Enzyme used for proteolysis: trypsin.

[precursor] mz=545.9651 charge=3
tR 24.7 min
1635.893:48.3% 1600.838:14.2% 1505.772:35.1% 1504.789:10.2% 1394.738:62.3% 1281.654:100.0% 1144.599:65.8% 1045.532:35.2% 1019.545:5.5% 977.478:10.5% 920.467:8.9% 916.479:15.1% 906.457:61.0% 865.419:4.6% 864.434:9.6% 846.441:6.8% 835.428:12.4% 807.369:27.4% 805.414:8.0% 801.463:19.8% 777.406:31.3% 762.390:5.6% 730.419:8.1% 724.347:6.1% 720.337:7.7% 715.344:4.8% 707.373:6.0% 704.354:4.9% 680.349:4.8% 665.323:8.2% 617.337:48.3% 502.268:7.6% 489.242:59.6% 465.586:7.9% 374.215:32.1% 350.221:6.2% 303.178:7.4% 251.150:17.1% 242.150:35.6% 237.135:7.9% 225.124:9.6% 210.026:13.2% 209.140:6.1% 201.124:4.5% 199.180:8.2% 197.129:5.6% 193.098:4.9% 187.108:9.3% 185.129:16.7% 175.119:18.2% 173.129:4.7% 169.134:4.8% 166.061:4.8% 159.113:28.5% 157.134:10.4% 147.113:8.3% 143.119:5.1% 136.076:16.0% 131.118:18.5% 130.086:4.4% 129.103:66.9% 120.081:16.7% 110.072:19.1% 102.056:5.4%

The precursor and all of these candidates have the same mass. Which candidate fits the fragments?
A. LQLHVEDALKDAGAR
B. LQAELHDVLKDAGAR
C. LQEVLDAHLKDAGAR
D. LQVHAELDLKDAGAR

A, peptide LQLHVEDALKDAGAR.

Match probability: 99%
Matched peaks:
175.119	y1
303.178	y3
374.215	y4
489.242	y5
617.337	y6
730.419	y7
801.463	y8
916.479	y9
1045.532	y10
1144.599	y11
1281.654	y12
1394.738	y13
465.586	y13+++
242.150	b2
835.428	b7
906.457	b8
1019.545	b9
1504.789	y14-H2O
1505.772	y14-NH3
225.124	b2-NH3
157.134	AL-CO internal
185.129	AL internal
209.140	HV-CO internal
237.135	HV internal
251.150	LH internal
350.221	LHV internal
102.056	imm. E
110.072	imm. H